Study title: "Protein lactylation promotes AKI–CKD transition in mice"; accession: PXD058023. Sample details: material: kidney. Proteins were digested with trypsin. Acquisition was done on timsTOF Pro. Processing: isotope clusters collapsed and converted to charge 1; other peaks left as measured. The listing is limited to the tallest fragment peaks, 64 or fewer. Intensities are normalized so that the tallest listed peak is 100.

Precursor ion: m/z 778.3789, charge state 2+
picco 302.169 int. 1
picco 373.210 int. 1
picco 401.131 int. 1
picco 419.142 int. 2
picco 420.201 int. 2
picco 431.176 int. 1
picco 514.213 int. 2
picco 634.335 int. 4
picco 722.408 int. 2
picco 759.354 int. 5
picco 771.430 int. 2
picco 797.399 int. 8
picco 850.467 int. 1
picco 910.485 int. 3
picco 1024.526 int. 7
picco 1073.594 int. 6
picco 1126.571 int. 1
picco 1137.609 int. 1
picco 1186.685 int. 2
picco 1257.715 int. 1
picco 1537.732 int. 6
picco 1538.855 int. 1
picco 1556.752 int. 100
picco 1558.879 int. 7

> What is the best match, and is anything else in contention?
DTDSINLYK(+86.04)NMR
Confidence: 0.90

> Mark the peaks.
* 420.201 = y3
* 634.335 = y4
* 797.399 = y5
* 910.485 = y6
* 1024.526 = y7
* 1137.609 = y8
* 419.142 = b4
* 759.354 = b7
* 401.131 = b4-H2O
* 514.213 = b5-H2O

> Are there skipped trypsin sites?
Zero.

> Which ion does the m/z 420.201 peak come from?
The peak at m/z 420.201 comes from y3, that is, the last 3 residues (NMR), charge 1+.

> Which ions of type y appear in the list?
y3, y4, y5, y6, y7 and y8.